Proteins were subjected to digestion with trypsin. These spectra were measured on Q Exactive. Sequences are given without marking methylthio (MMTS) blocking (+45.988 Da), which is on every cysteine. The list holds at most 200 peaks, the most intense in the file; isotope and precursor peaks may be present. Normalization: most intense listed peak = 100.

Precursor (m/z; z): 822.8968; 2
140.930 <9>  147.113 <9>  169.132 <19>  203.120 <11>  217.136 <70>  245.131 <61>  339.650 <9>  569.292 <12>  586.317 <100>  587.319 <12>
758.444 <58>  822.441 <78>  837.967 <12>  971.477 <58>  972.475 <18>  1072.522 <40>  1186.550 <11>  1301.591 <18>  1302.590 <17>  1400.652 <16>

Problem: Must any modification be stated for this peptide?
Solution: No.

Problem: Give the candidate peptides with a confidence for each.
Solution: IMVDNTGAEQPENVK 0.99

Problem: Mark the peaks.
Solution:
147.113	y1
217.136	a2
245.131	b2
569.292	y5-NH3
586.317	y5
587.319	y5 isotope
971.477	y9
972.475	y9 isotope
1072.522	y10
1186.550	y11
1301.591	y12
1302.590	y12 isotope
1400.652	y13

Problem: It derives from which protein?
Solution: Importin subunit beta-1 (KAP95, Q06142), residues 138 to 152.

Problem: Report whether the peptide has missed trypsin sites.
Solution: Zero missed sites.

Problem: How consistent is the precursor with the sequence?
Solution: Error -2.1 ppm vs. calculated m/z 822.8985.